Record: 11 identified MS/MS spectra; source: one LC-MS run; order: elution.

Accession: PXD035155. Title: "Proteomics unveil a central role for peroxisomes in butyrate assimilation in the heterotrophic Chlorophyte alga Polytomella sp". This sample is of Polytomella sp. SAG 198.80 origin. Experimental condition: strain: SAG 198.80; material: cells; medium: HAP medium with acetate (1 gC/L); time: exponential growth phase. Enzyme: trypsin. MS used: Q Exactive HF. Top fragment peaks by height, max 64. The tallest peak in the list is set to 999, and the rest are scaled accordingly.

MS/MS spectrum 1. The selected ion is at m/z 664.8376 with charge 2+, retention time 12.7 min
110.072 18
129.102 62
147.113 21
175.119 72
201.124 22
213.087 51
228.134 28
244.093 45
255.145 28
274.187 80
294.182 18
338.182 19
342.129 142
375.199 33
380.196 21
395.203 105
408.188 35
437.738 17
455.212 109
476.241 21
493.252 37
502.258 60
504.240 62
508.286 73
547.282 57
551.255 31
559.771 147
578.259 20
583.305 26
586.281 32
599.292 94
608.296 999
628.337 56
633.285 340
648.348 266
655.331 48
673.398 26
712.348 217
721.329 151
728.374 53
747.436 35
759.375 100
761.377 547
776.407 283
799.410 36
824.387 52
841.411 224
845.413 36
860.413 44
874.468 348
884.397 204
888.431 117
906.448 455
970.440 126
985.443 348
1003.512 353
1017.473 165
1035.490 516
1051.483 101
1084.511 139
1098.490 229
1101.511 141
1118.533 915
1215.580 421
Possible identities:
1) IPDELKEEAER [secure, 99%]
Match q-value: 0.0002 | Stretches of unproven order: A9-E10
Matched peaks:
  175.119 y1
  213.087 internal PD
  342.129 internal PDE
  375.199 y3
  437.738 y7^2+
  455.212 b4
  493.252 y8-H2O^2+
  502.258 y8^2+
  504.240 y4
  551.255 y9-NH3^2+
  559.771 y9^2+
  583.305 internal PDELK
  599.292 y10-H2O^2+
  608.296 y10^2+
  633.285 y5
  761.377 y6
  874.468 y7
  1003.512 y8
  1101.511 y9-NH3
  1118.533 y9
  1215.580 y10
Probably co-isolated: AGVEEQGM[Oxidation]IGYR, 2+, precursor 663.31. Ions: b3 228.134, y2 338.182, y3 395.203, y4 508.286, y6 712.348, y9 1098.490

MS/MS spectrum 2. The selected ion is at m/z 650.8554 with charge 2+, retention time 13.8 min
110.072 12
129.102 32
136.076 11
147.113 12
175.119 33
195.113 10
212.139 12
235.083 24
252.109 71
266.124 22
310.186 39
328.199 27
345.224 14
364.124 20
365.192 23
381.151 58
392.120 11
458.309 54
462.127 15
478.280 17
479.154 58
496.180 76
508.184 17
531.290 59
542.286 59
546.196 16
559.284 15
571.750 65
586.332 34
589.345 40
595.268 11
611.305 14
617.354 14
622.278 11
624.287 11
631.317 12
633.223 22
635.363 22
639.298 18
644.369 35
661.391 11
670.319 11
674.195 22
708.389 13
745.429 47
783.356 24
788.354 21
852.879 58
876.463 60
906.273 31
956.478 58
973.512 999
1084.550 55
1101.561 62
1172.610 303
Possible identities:
1) KAQPMTLGEAVR [secure, 99%]
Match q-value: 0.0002 | Stretches of unproven order: G8-E9, A10-V11
Matched peaks:
  175.119 y1
  310.186 b3-H2O
  328.199 b3
  345.224 y3
  531.290 y5
  542.286 y10-H2O^2+
  644.369 y6
  745.429 y7
  876.463 y8
  956.478 b9
  973.512 y9
  1084.550 y10-NH3
  1101.561 y10
  1172.610 y11

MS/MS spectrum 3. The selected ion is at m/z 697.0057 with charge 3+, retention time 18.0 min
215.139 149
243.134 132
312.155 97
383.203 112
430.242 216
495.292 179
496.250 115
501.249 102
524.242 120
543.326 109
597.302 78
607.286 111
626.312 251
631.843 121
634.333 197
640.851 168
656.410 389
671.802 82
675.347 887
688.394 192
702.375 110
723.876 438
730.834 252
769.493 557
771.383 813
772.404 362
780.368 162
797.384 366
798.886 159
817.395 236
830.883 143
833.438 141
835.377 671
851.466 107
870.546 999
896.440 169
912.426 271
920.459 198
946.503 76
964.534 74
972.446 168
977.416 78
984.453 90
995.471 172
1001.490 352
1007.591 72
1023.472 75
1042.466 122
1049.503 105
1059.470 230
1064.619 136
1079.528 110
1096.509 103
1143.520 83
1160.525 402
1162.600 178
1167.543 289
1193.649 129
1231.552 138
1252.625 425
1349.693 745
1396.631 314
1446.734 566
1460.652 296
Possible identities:
1) LESVTVTQATSHPNWSM[Oxidation]GK [secure, 99%]
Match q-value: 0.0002 | Stretches of unproven order: L1-E2, S3-T5, T7-Q8, P13-K19
Matched peaks:
  215.139 a2
  243.134 b2
  312.155 b3-H2O
  671.802 y12-NH3^2+
  730.834 y13^2+
  771.383 y7-CH4SO
  780.368 y14^2+
  817.395 b15-H2O^2+
  835.377 y7
  972.446 y8
  995.471 y9-CH4SO
  1059.470 y9
  1160.525 y10
  1231.552 y11
  1460.652 y13

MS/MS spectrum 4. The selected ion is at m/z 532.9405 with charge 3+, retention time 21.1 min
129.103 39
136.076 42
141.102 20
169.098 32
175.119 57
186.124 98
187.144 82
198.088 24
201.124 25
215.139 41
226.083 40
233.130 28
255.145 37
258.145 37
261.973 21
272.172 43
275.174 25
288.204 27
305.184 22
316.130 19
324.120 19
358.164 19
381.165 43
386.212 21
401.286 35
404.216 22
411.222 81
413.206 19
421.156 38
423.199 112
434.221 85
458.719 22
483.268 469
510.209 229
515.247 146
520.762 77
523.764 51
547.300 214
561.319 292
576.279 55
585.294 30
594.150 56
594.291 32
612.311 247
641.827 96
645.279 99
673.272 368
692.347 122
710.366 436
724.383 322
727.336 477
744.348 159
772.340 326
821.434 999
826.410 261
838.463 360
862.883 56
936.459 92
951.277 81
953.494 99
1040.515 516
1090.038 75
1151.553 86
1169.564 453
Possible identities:
1) NVTLESDKYIC[Carbamidomethyl]VR [secure, 99%]
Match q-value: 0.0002 | Stretches of unproven order: N1-V2, C11-V12
Matched peaks:
  136.076 imm. Y
  175.119 y1
  186.124 a2
  187.144 internal TL-CO
  201.124 internal VT
  215.139 internal TL
  411.222 b4-NH3
  434.221 y3
  520.762 y8^2+
  547.300 y4
  576.279 y9-H2O^2+
  585.294 y9^2+
  641.827 y10^2+
  692.347 y11^2+
  710.366 y5
  821.434 y6-NH3
  838.463 y6
  936.459 y7-NH3
  953.494 y7
  1040.515 y8
  1151.553 y9-H2O
  1169.564 y9
Probably co-isolated: HGWEYVVDEPNPR, 3+, precursor 533.25. Ions: y2 272.172, b3 381.165, y4 483.268, b4 510.209, y5 612.311, b5 673.272, y6 727.336, b6 772.340, y7 826.410

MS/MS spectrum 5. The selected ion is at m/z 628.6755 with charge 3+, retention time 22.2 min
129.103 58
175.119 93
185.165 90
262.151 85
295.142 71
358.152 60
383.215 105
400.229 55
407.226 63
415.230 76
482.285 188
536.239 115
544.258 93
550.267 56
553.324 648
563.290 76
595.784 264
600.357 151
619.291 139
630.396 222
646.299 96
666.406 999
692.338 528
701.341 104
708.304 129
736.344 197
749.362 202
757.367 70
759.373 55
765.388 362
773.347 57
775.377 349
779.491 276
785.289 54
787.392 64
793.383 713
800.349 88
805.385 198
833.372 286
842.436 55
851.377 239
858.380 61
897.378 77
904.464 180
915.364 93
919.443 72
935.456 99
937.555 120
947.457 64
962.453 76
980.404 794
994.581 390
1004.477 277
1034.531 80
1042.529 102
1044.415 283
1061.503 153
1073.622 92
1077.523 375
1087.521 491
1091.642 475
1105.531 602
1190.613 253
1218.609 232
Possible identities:
1) SRGVYETPGGTILAVAHR [secure, 99%]
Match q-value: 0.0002 | Stretches of unproven order: S1-V4, A16-H17
Matched peaks:
  175.119 y1
  383.215 y3
  400.229 b4
  482.285 y4
  544.258 b11-H2O^2+
  553.324 y5
  563.290 b5
  666.406 y6
  692.338 b6
  765.388 a7
  775.377 b7-H2O
  779.491 y7
  793.383 b7
  937.555 y9
  947.457 b9
  994.581 y10
  1004.477 b10
  1073.622 y11-H2O
  1087.521 b11-H2O
  1091.642 y11
  1105.531 b11
  1190.613 a12
  1218.609 b12

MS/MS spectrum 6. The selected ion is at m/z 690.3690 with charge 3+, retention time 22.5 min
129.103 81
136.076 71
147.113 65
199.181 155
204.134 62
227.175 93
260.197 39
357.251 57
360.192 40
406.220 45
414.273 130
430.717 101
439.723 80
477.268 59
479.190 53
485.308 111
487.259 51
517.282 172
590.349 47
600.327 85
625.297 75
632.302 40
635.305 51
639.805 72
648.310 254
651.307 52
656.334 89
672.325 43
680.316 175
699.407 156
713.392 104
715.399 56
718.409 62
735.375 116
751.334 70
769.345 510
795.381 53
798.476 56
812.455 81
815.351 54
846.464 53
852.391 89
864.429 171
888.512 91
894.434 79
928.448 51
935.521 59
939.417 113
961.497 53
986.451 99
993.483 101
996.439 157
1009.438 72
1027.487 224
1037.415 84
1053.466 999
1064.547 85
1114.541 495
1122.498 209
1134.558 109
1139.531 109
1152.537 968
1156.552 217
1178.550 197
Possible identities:
1) ITYVDKEGVEHVVDAPIGK [probable, 90%]
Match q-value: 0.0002 | Stretches of unproven order: I1-Y3, D5-E10, P16-I17
Matched peaks:
  129.103 y1-H2O
  136.076 imm. Y
  147.113 y1
  204.134 y2
  360.192 b3-H2O
  414.273 y4
  477.268 b4
  485.308 y5
  600.327 y6
  699.407 y7
  735.375 b13^2+
  798.476 y8
  846.464 y16^2+
  935.521 y9
  1134.558 b10

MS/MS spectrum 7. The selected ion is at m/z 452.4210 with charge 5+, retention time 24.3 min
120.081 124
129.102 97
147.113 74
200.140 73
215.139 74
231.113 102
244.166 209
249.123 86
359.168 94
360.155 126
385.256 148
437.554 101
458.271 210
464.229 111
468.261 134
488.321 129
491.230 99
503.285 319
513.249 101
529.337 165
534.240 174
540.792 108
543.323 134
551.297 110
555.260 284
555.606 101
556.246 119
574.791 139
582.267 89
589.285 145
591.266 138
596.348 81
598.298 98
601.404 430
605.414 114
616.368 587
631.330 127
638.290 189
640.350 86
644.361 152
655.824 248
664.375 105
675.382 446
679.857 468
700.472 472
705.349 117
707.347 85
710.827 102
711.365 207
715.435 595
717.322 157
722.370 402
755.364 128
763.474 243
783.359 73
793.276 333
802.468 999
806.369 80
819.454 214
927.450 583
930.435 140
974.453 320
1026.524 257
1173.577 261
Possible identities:
1) EFTQAEIEHFVSEDKSHPK [secure, 99%]
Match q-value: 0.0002 | Stretches of unproven order: E1-E8, S12-E13, S16-H17
Matched peaks:
  120.081 imm. F
  129.102 y1-H2O
  147.113 y1
  244.166 y2
  249.123 a2
  360.155 b3-H2O
  437.554 y11^3+
  464.229 y8^2+
  468.261 y4
  534.240 b9-H2O^2+
  596.348 y5
  655.824 y11^2+
  711.365 y6
  927.450 y8
  930.435 b8-H2O
  1026.524 y9
  1173.577 y10

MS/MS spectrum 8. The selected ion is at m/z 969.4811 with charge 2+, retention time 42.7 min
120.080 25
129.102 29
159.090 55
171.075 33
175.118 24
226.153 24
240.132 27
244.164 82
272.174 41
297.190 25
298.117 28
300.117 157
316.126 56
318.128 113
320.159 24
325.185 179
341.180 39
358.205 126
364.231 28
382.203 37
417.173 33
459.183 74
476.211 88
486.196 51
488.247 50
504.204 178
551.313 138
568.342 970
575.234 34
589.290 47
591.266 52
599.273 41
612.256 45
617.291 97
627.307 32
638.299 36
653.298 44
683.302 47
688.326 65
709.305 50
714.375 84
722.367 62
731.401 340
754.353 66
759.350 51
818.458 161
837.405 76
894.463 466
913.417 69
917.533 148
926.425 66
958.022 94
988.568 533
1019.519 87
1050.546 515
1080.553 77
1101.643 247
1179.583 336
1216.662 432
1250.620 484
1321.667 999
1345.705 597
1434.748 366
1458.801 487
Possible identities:
1) STEWIAAEGVYYPLNPK [secure, 99%]
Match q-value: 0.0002 | Stretches of unproven order: S1-E3, G9-V10, P13-L14, P16-K17
Matched peaks:
  129.102 y1-H2O
  159.090 imm. W
  171.075 b2-H2O
  226.153 y2-H2O
  244.164 y2
  298.117 internal EW-H2O
  300.117 b3-H2O
  316.126 internal EW
  318.128 b3
  320.159 internal GVY
  325.185 internal PLN
  341.180 y3-NH3
  358.205 y3
  417.173 internal TEW
  476.211 a4
  486.196 b4-H2O
  488.247 internal YPLN
  504.204 b4
  551.313 y5-NH3
  568.342 y5
  589.290 a5
  599.273 b5-H2O
  617.291 b5
  688.326 b6
  714.375 y6-NH3
  731.401 y6
  759.350 b7
  894.463 y7
  1050.546 y9
  1179.583 y10
  1250.620 y11
  1321.667 y12
  1434.748 y13

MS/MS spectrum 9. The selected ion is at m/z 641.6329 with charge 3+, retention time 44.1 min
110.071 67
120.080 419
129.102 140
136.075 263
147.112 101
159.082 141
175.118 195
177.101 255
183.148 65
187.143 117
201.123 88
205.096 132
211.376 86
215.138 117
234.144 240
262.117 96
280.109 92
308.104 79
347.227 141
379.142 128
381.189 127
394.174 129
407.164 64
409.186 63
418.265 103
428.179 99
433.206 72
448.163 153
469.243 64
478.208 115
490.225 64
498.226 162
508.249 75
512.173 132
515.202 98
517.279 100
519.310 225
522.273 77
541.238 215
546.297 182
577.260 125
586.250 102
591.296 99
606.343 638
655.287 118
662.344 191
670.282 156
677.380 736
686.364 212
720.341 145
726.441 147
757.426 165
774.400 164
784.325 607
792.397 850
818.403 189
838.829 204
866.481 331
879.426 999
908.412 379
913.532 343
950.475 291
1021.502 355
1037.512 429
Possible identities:
1) GFGFVC[Carbamidomethyl]FASASDASTAISK [secure, 99%]
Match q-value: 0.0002 | Stretches of unproven order: G1-F2, C6-A8, A10-D12
Matched peaks:
  120.080 imm. F
  129.102 y1-H2O
  147.112 y1
  177.101 a2
  201.123 y4-NH3^2+
  205.096 b2
  234.144 y2
  262.117 b3
  280.109 internal C[Carbamidomethyl]F-CO
  308.104 internal C[Carbamidomethyl]F
  347.227 y3
  379.142 internal C[Carbamidomethyl]FA
  381.189 a4
  409.186 b4
  418.265 y4
  478.208 internal VC[Carbamidomethyl]FA
  508.249 b5
  519.310 y5
  606.343 y6
  677.380 y7
  774.400 y8-H2O
  950.475 y10
  1037.512 y11

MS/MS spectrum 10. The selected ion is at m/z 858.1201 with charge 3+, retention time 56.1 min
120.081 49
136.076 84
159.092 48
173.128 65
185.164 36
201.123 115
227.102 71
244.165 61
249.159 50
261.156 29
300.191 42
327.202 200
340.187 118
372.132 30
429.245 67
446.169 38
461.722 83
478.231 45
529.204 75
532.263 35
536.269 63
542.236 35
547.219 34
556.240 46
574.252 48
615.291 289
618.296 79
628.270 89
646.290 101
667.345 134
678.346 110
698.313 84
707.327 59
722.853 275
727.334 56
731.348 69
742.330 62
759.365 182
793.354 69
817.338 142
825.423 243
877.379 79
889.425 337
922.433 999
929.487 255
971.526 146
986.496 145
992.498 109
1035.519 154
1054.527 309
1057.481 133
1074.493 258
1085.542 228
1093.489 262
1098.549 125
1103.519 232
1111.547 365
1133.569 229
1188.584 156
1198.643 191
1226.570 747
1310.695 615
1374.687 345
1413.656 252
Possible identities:
1) VINIPNSM[Oxidation]TVLPELLPM[Oxidation]SIEMAK [probable, 90%]
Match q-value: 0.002 | Stretches of unproven order: V1-N3, I4-T9, V10-L11, P12-L14, P16-M17, S18-I19, E20-K23
Matched peaks:
  185.164 a2
  201.123 y2-NH3
  327.202 b3
  340.187 internal LPE
  446.169 internal PNSM[Oxidation]
  461.722 y8^2+
  478.231 y4
  547.219 internal PNSM[Oxidation]T
  574.252 internal PM[Oxidation]SIE
  678.346 y6
  922.433 y8
  986.496 b9
  1035.519 y9
  1198.643 b11
  1310.695 y12-CH4SO
  1374.687 y12

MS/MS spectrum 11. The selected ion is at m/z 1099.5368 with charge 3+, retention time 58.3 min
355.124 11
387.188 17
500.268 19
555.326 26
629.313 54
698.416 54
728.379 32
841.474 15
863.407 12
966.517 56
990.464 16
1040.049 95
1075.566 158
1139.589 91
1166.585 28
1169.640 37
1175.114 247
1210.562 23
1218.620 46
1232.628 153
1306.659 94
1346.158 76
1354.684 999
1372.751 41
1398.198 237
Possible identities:
1) EENESPFDAQAFSRPFFQGETALPALELR [probable, 90%]
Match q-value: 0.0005 | Stretches of unproven order: E1-E4, P6-F7, S13-Q18, G19-L23, P24-R29
Matched peaks:
  355.124 b3-H2O
  698.416 y6
  966.517 y17^2+
  1040.049 y18^2+
  1075.566 y19^2+
  1139.589 y20^2+
  1169.640 y11
  1175.114 y21^2+
  1232.628 y22^2+
  1346.158 y24-NH3^2+
  1354.684 y24^2+
  1398.198 y25^2+